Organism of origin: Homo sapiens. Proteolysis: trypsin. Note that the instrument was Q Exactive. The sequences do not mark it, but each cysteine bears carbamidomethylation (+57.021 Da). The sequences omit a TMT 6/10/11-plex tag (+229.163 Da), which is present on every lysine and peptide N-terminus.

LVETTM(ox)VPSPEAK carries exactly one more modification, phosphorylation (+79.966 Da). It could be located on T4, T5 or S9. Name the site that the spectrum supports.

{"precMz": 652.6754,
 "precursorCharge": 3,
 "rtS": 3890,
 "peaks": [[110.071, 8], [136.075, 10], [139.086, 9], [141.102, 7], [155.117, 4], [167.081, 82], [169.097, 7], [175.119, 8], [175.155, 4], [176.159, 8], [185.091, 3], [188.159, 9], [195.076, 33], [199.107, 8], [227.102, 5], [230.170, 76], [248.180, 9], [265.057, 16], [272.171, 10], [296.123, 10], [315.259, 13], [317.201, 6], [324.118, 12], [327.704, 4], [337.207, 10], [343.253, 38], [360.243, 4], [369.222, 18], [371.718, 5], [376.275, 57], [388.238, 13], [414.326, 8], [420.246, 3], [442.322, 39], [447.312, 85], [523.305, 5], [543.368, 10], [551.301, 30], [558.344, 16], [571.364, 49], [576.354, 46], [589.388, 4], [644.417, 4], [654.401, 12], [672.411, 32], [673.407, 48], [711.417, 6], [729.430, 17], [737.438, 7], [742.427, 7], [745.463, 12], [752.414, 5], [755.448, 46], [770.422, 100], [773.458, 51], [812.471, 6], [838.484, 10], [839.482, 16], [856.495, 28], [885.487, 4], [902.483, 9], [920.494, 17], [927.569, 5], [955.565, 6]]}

The location is S9: LVETTM(ox)VPS(ph)PEAK. Placement on S9 fits b5 at 773.458 and b6 at 920.494; placement on T5 does not. ion(s): b4 at 672.411, b5 at 773.458 and b6 at 920.494 | fits: S9 | does not fit: T4.

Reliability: 99%
Matched peaks:
- 376.275: y1 +K
- 447.312: y2 +A
- 576.354: y3 +E
- 673.407: y4 +P
- 337.207: y4 2+
- 343.253: b1 +L
- 442.322: b2 +V
- 571.364: b3 +E
- 672.411: b4 +T
- 773.458: b5 +T
- 920.494: b6 +M(ox)
- 558.344: y3-H2O
- 742.427: y5-H3PO4
- 371.718: y5-H3PO4 2+
- 839.482: y6-H3PO4
- 420.246: y6-H3PO4 2+
- 654.401: b4-H2O
- 755.448: b5-H2O
- 856.495: b6-CH4SO
- 902.483: b6-H2O
- 955.565: b7-CH4SO
- 315.259: a1
- 414.326: a2
- 543.368: a3
- 644.417: a4
- 745.463: a5
- 199.107: int PE-CO
- 227.102: int PE
- 265.057: int PS(ph)
- 230.170: tag ion